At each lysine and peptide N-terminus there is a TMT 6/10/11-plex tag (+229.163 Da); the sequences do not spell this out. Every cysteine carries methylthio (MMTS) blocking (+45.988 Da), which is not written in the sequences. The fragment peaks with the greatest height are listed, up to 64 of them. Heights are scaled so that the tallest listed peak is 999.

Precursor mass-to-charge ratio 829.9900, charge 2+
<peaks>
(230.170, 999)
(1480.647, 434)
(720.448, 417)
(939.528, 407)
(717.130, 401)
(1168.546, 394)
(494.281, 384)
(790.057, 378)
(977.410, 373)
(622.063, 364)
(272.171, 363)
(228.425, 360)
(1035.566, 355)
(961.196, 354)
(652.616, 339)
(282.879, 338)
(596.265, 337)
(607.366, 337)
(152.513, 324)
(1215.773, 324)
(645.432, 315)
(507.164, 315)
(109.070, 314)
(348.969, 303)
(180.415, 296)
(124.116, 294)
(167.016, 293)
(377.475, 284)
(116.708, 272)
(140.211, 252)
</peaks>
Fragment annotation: 272.171 (y2) | 939.528 (y8) | 494.281 (b2) | 607.366 (b3) | 720.448 (b4) | 230.170 (intact tag)
Top hit: YTIIIPENLTPR (strong, 90%)
PTMs: only the fixed ones
Theoretical neutral mass: 1657.9606 Da
Matched intensity: 27%
Bonds covered: 4 of 11
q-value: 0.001
From protein: Cytoplasmic aconitate hydratase (ACO1, Q01059)
Location: 835-846
Precursor neutral mass: 1657.965 Da
Order not shown by the fragments: Y1-T2, I5-T10, P11-R12

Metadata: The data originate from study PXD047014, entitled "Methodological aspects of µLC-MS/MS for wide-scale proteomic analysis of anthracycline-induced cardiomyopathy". The sample material stems from Oryctolagus cuniculus. LV myocardium lysed in SDC/urea, TCEP/MMTS, acetone precipitation, Lys-C/trypsin digestion, TMT 10-plex labelling and pooling, high-pH reversed-phase fractionation, microflow (HALO C18, 1 mm) or nanoflow LC on Q Exactive Plus, positive mode MS2. Digestion protease: trypsin. Spectra were acquired by HCD fragmentation.